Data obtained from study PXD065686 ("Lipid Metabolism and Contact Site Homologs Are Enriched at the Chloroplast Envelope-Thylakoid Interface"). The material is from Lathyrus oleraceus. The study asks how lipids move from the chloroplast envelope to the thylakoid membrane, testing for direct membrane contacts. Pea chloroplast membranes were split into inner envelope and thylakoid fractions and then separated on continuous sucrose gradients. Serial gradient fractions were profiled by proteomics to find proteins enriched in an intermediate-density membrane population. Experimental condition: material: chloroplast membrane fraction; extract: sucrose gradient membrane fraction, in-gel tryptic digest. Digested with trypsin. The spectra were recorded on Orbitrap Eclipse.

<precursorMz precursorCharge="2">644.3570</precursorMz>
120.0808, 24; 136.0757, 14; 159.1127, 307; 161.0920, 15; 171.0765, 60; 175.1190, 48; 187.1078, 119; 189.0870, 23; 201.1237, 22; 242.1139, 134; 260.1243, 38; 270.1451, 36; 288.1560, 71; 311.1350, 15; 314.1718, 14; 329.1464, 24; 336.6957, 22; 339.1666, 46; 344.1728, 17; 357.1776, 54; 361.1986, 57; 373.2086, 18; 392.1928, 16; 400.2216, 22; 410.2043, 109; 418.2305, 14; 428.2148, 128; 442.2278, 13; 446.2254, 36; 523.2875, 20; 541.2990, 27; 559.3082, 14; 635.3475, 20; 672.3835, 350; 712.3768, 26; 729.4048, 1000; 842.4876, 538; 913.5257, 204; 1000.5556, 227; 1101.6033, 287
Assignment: SVTSALGPTIWR - 99%
Calculated mass: 1286.6983 Da
Precursor error: +0.9 ppm
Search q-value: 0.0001
Neutral mass: 1286.699 Da
Stretches of unproven order: S1-V2, P8-I10
Fragment matches:
175.1190	y1 +R
361.1986	y2 +W
672.3835	y5 +PTI
729.4048	y6 +G
842.4876	y7 +L
913.5257	y8 +A
1000.5556	y9 +S
1101.6033	y10 +T
187.1078	b2 +SV
288.1560	b3 +T
446.2254	b5 +SA
559.3082	b6 +L
344.1728	y2-NH3
712.3768	y6-NH3
270.1451	b3-H2O
357.1776	b4-H2O
428.2148	b5-H2O
541.2990	b6-H2O
159.1127	a2
418.2305	a5
635.3475	parent-H2O++
161.0920	internal TS-CO
171.0765	internal TS-H2O
189.0870	internal TS
201.1237	internal VT
242.1139	internal TSA-H2O
260.1243	internal TSA
373.2086	internal TSAL